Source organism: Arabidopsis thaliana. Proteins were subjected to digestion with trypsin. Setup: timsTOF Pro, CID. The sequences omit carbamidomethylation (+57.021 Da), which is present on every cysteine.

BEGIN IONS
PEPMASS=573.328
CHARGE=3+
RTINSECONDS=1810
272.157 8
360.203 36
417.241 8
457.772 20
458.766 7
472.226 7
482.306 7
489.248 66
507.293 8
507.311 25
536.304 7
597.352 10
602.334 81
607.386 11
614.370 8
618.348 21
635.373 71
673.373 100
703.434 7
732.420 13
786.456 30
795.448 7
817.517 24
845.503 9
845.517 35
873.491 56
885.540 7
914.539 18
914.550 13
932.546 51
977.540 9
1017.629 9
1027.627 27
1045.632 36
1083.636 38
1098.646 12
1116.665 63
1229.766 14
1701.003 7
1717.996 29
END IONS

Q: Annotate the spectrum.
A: y4 at 360.203, b9-H2O^2+ at 457.772, y5-NH3 at 472.226, int(PISIA) at 482.306, y5 at 489.248, b5 at 507.311, y12-H2O^2+ at 597.352, y6 at 602.334, b6-NH3 at 618.348, b6 at 635.373, y7 at 673.373, b7 at 732.420, y8 at 786.456, y16^2+ at 795.448, a8 at 817.517, b8 at 845.503, y9 at 873.491, b9-H2O at 914.539, b9 at 932.546, a10 at 1017.629, b10-H2O at 1027.627, b10 at 1045.632, y11 at 1083.636, b11-H2O at 1098.646, b11 at 1116.665, b12 at 1229.766, prec at 1717.996

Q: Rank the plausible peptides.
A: KAVAHQPISIAIEAGGR
ID confidence: 99%
Other contenders: none

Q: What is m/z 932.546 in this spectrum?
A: That's b9 at m/z 932.546, in other words the first 9 residues (KAVAHQPIS), charge 1+.

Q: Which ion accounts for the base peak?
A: m/z 673.373, ion y7, the last 7 residues (AIEAGGR), charge 1+.